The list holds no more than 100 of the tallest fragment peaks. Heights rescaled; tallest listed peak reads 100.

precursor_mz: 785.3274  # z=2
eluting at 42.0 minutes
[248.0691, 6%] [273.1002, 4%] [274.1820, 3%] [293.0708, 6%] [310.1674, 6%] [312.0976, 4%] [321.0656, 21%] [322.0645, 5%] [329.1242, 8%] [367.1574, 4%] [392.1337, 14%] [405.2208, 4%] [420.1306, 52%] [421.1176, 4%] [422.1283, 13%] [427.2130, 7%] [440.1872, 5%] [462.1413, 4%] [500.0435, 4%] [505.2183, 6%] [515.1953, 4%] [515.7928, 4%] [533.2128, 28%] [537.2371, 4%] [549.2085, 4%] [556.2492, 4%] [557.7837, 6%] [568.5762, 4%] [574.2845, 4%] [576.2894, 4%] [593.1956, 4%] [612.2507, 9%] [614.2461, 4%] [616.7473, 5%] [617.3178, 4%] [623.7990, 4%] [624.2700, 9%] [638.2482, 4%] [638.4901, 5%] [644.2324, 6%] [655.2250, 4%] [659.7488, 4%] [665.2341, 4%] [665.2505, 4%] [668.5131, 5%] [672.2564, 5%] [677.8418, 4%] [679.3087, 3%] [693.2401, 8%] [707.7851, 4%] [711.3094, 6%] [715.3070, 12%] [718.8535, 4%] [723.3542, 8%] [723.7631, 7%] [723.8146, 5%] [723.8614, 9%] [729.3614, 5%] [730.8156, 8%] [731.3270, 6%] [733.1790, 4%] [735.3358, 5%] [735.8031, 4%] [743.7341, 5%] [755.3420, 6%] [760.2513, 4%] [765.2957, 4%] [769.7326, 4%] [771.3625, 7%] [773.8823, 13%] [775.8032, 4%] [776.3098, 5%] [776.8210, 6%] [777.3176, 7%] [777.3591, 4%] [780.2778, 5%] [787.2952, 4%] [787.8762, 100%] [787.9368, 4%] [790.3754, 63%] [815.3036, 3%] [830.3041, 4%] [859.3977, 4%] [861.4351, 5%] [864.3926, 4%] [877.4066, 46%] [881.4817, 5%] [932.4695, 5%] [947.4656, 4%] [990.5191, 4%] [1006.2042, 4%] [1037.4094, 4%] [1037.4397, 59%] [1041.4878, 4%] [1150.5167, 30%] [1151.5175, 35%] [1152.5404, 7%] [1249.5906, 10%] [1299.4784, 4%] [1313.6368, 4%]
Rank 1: C[Carbamidomethyl]C[Carbamidomethyl]VIC[Carbamidomethyl]SPGSYNPR - 85%
Calculated mass: 1568.6534 Da
Precursor error: -8.4 ppm
Bond coverage: 5 of 12
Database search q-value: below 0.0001
Termini: one end was not made by the enzyme
Residues the ladder does not order: P7-R13
Marked peaks:
293.0708	a2
321.0656	b2
392.1337	a3
420.1306	b3
505.2183	a4
515.1953	b4-H2O
533.2128	b4
665.2505	a5
693.2401	b5
776.3098	prec-H2O++
776.8210	prec-NH3++
777.3176	prec-NH3++ M+1
780.2778	b6
790.3754	y7
859.3977	y8-H2O
877.4066	y8
1037.4397	y9
1150.5167	y10
1151.5175	y10 M+1
1249.5906	y11

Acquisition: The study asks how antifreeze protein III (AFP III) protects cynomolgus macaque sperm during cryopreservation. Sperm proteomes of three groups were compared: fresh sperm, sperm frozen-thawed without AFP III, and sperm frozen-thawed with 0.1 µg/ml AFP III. Digested with trypsin. Instrument | timsTOF Pro.